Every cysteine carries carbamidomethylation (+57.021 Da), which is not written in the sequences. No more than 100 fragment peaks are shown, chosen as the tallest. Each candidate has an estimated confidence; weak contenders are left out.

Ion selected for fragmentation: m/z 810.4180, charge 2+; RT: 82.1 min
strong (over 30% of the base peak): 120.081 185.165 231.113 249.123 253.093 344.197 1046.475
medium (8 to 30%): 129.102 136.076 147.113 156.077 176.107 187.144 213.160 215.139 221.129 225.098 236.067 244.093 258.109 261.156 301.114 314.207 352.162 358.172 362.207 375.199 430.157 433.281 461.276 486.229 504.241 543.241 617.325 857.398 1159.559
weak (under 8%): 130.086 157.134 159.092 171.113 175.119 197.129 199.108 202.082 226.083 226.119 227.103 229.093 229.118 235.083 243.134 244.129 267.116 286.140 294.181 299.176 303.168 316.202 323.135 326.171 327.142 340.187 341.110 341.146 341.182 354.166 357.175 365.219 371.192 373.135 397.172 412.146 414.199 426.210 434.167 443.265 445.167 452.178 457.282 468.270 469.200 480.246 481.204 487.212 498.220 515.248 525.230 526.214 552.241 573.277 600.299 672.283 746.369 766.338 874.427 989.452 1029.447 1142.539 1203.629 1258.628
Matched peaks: y1 +K at 147.113, y2 +N at 261.156, y3 +N at 375.199, y4 +E at 504.241, y5 +L at 617.325, y6 +E at 746.369, y7 +Q at 874.427, y8 +D at 989.452, y9 +G at 1046.475, y10 +I at 1159.559, y11 +V at 1258.628, b2 +FT at 249.123, b3 +I at 362.207, b4 +V at 461.276, y1-H2O at 129.102, y1-NH3 at 130.086, y2-NH3 at 244.129, y3-NH3 at 358.172, y4-H2O at 486.229, y4-NH3 at 487.212, y5-NH3 at 600.299, y7-NH3 at 857.398, y9-NH3 at 1029.447, y10-NH3 at 1142.539, b2-H2O at 231.113, b3-H2O at 344.197, b4-H2O at 443.265, a2 at 221.129, a4 at 433.281, internal IG at 171.113, internal IV-CO at 185.165, internal TI-CO at 187.144, internal TI-H2O at 197.129, internal IV at 213.160, internal TI at 215.139, internal NN at 229.093, internal EL at 243.134, internal DQ at 244.093, internal QE at 258.109, internal IGD at 286.140, internal GDQ at 301.114, internal TIV at 314.207, internal LEN at 357.175, internal QEL at 371.192, internal DQE at 373.135, internal IGDQ at 414.199, internal GDQE at 430.157, immonium F at 120.081
Peptide call: FTIVIGDQELENNK - 99%
Modified residues: none
Formula: C71H114N18O25
Theoretical neutral mass: 1618.8203 Da
Mass error: +0.7 ppm
Share of listed intensity explained: 69%
Backbone bonds with an ion: 12 of 13
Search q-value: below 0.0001
Residues whose order the peaks leave open: F1-T2

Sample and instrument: Biological source: Staphylococcus aureus. Conditions of this sample: strain: SA191REV (sequence type 239); material: cells; medium: LB. Proteolysis: trypsin. The mass spectrometer was Q Exactive HF.